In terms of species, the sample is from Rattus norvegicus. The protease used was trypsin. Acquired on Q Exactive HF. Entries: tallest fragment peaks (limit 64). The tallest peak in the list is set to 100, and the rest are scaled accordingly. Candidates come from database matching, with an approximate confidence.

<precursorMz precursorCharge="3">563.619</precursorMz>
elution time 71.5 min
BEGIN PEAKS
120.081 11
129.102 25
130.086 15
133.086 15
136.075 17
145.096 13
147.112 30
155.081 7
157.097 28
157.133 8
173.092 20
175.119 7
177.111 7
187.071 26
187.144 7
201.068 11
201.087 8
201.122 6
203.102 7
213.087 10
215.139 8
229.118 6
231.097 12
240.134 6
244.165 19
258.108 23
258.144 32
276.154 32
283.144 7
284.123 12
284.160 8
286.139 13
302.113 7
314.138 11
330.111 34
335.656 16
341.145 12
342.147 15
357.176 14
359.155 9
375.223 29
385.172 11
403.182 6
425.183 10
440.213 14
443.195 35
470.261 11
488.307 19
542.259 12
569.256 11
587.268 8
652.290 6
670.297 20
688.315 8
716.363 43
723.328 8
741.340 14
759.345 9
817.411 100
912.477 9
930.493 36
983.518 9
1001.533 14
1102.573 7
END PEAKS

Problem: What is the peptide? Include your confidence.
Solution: VGEATETALTC[Nethylmaleimide]LVEK
Match confidence: 99%

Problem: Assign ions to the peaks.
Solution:
129.102: a2
130.086: y1-NH3
145.096: internal AT-CO
147.112: y1
155.081: internal AT-H2O
157.097: b2
173.092: internal AT
187.071: internal GE
187.144: internal LT-CO
201.087: internal EA
201.122: internal VE-CO
203.102: internal TE-CO
213.087: internal TE-H2O
215.139: internal LT
229.118: internal VE
231.097: internal TE
258.108: internal GEA
258.144: a3
276.154: y2
286.139: b3
330.111: internal TC[Nethylmaleimide]
342.147: internal C[Nethylmaleimide]L
357.176: b4
359.155: internal GEAT
375.223: y3
403.182: internal ATET
425.183: internal LTC[Nethylmaleimide]-H2O
440.213: b5-H2O
443.195: internal LTC[Nethylmaleimide]
488.307: y4
542.259: internal TC[Nethylmaleimide]LV
569.256: b6-H2O
587.268: b6
670.297: b7-H2O
688.315: b7
716.363: y5
741.340: b8-H2O
759.345: b8
817.411: y6
912.477: y7-H2O
930.493: y7
983.518: y8-H2O
1001.533: y8
1102.573: y9

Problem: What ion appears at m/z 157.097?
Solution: Assignment for m/z 157.097: b2, i.e. the first 2 residues (VG), charge 1+.

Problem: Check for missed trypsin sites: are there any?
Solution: None.

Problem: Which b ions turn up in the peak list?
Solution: b2, b3, b4, b6, b7 and b8.

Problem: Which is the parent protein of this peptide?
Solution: Sarcoplasmic/endoplasmic reticulum calcium ATPase 2 (Atp2a2, P11507), residues 437 to 451; number of other genes with the same peptide: 2.